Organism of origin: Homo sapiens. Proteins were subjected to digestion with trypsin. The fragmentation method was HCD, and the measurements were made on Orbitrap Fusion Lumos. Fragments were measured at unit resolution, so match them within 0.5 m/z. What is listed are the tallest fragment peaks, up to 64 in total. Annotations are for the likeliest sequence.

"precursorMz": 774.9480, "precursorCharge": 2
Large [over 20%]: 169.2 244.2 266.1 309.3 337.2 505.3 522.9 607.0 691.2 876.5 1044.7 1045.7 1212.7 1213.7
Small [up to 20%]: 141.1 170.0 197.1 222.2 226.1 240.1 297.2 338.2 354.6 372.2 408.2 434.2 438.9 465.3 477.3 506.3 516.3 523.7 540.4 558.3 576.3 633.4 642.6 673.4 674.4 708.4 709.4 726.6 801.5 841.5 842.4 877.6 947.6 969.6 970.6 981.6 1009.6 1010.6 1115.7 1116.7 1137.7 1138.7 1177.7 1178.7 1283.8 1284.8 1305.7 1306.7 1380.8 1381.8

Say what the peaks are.
y2	244.2
y3	372.2
y5	540.4
y7	708.4
y9	876.5
y9^2	438.9
y10	947.6
y11	1044.7
y11^2	522.9
y12	1115.7
y12^2	558.3
y13	1212.7
y13^2	607.0
y14	1283.8
y14^2	642.6
y15	1380.8
y15^2	691.2
y16^2	726.6
b2	169.2
b3	266.1
b4	337.2
b5	434.2
b6	505.3
b8	673.4
b10	841.5
b12	1009.6
b14	1177.7
b15	1305.7
y2-H2O	226.1
a2	141.1
a4	309.3
a6	477.3
a12	981.6
b6 iso1	506.3
b8 iso1	674.4
y7 iso1	709.4
b10 iso1	842.4
y9 iso1	877.6
b12 iso1	1010.6
y11 iso1	1045.7
y12 iso1	1116.7
b14 iso1	1178.7
y13 iso1	1213.7
y14 iso1	1284.8
b15 iso1	1306.7
y15 iso1	1381.8

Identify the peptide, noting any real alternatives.
PAPAPAPAPAPAPAKPK - 0.99

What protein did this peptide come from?
Myosin light chain 1/3, skeletal muscle isoform (MYL1, P05976), residues 18 to 34.

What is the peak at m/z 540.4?
The ion y5 gives the peak at m/z 540.4; it corresponds to the last 5 residues (PAKPK), charge 1+.

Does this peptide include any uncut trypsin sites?
Zero missed sites.

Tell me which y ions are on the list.
y2, y3, y5, y7, y9, y10, y11, y12, y13, y14, y15 and y16.